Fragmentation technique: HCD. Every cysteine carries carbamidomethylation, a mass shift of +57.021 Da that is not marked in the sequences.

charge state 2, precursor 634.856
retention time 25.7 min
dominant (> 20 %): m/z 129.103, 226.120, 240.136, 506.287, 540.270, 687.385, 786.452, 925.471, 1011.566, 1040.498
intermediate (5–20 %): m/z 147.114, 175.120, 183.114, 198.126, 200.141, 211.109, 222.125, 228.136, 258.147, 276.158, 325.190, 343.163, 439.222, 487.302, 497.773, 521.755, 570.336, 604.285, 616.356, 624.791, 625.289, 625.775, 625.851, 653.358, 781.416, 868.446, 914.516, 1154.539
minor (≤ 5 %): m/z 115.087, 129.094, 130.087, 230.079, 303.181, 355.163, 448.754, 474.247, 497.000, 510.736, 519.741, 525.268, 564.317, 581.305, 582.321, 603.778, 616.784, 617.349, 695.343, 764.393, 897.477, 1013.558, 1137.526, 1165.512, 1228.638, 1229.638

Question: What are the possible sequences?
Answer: {"EKPQVAEALQR": "99%"}

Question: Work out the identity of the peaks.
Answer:
- y1, 175.120
- y2, 303.181
- y4, 487.302
- y6, 687.385
- y7, 786.452
- y8, 914.516
- y9, 1011.566
- y9²⁺, 506.287
- y10²⁺, 570.336
- b2, 258.147
- y8-H2O²⁺, 448.754
- y9-NH3²⁺, 497.773
- b2-H2O, 240.136
- b5-H2O, 564.317
- b7-H2O, 764.393
- precursor-H2O²⁺, 625.851
- PQ-CO internal, 198.126
- QV-CO internal, 200.141
- PQ internal, 226.120
- QV internal, 228.136
- PQV internal, 325.190
- PQVAE internal, 525.268